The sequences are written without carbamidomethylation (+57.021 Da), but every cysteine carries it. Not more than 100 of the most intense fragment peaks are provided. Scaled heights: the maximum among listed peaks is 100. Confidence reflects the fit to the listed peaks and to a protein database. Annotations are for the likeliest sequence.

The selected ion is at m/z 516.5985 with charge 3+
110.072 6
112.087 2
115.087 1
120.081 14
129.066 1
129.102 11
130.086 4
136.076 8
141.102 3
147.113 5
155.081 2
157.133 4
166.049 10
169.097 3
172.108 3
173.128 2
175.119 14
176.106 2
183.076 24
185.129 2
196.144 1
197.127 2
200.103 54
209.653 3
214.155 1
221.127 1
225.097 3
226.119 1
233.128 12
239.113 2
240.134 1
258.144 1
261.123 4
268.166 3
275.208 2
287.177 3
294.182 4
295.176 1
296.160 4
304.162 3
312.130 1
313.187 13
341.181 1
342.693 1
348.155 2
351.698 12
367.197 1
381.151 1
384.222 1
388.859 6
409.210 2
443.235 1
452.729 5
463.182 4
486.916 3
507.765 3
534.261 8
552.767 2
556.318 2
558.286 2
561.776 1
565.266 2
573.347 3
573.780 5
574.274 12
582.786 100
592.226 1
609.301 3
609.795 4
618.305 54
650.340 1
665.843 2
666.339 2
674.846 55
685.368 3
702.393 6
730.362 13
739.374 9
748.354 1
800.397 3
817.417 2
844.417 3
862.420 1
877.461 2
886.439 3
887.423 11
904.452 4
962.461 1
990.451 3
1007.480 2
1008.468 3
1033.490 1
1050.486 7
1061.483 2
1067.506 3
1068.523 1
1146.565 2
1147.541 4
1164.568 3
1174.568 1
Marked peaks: 175.119: y1 +R; 304.162: y2 +E; 573.347: y4 +LR; 287.177: y4 2+; 702.393: y5 +Q(+0.98); 351.698: y5 2+; 817.417: y6 +D; 409.210: y6 2+; 904.452: y7 +S; 452.729: y7 2+; 1067.506: y8 +Y; 534.261: y8 2+; 1164.568: y9 +P; 582.786: y9 2+; 618.305: y10 2+ +A; 674.846: y11 2+ +L; 200.103: b2 +AQ; 313.187: b3 +L; 384.222: b4 +A; 443.235: y3-NH3; 556.318: y4-NH3; 685.368: y5-NH3; 342.693: y5-H2O 2+; 800.397: y6-NH3; 886.439: y7-H2O; 887.423: y7-NH3; 1050.486: y8-NH3; 1147.541: y9-NH3; 573.780: y9-H2O 2+; 574.274: y9-NH3 2+; 609.301: y10-H2O 2+; 609.795: y10-NH3 2+; 665.843: y11-H2O 2+; 666.339: y11-NH3 2+; 730.362: y12-NH3 2+; 183.076: b2-NH3; 295.176: b3-H2O; 296.160: b3-NH3; 367.197: b4-NH3; 172.108: a2; 141.102: int AP-CO; 157.133: int LA-CO; 169.097: int AP; 185.129: int LA; 233.128: int PY-CO; 261.123: int PY; 348.155: int PYS; 463.182: int PYSD; 592.226: int PYSDQ(+0.98); 112.087: imm(R-NH3); 136.076: imm(Y)
Best hit: AQLAPYSDQ(+0.98)LRER
Estimated confidence: near certain, 99%
Modified residues: deamidation on Q9
Theoretical neutral mass: 1546.7740 Da
Error: -0.2 ppm
Intensity explained: 78%

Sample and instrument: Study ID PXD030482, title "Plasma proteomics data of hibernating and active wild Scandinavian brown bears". Species sampled: Ursus arctos arctos. Conditions of this sample: material: blood plasma (EDTA); extract: 50K MWCO filter permeate. Cleaved with trypsin. Mass spectrometer: Q Exactive HF. Fragmentation method: HCD.